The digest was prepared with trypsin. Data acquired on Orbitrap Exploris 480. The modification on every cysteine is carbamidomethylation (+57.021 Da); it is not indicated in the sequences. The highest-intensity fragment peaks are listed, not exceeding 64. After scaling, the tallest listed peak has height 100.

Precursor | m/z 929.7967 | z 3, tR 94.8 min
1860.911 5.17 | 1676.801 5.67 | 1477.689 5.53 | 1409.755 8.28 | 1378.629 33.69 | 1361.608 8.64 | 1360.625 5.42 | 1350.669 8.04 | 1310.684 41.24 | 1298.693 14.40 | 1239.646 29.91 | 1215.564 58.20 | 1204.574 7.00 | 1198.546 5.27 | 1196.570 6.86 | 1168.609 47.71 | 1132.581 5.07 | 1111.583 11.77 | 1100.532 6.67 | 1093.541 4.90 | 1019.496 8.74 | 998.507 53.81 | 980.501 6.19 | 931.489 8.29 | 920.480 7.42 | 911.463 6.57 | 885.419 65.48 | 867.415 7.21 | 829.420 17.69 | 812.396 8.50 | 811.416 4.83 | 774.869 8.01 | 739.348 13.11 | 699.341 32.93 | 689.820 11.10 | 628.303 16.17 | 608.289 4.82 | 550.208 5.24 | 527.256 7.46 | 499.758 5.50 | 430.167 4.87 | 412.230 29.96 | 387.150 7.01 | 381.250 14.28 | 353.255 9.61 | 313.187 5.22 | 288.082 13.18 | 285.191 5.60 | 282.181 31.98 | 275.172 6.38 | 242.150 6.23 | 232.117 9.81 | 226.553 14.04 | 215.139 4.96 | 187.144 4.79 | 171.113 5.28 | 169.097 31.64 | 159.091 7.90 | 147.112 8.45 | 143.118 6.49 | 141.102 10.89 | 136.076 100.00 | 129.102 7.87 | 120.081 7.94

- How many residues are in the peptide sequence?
  28 amino acid residues.

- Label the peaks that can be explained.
  129.102 = y1-H2O, 136.076 = Imm-Y, 141.102 = a2, 143.118 = int. VA-CO, 147.112 = y1, 159.091 = Imm-W, 169.097 = b2, 171.113 = int. VA, 242.150 = int. VAA, 275.172 = y3, 282.181 = b3, 288.082 = int. GDD, 313.187 = int. AAGI, 353.255 = a4, 381.250 = b4, 387.150 = int. VGDD, 412.230 = y4, 499.758 = y9²⁺, 527.256 = y5, 628.303 = y6, 699.341 = y7, 811.416 = b9-H2O, 812.396 = b9-NH3, 829.420 = b9, 867.415 = y8-H2O, 885.419 = y8, 911.463 = b10-NH3, 980.501 = y9-H2O, 998.507 = y9, 1100.532 = b12, 1111.583 = y10, 1168.609 = y11, 1198.546 = b13-NH3, 1215.564 = b13, 1239.646 = y12, 1310.684 = y13, 1360.625 = b14-H2O, 1361.608 = b14-NH3, 1378.629 = b14, 1409.755 = y14, 1477.689 = b15, 1676.801 = b18

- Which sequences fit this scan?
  {"PALVGGNGYVGDDYVAAGIIWATDHGAK": "99%"}

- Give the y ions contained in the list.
  y1, y3, y4, y5, y6, y7, y8, y9, y10, y11, y12, y13 and y14.

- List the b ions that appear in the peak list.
  b2, b3, b4, b9, b12, b13, b14, b15 and b18.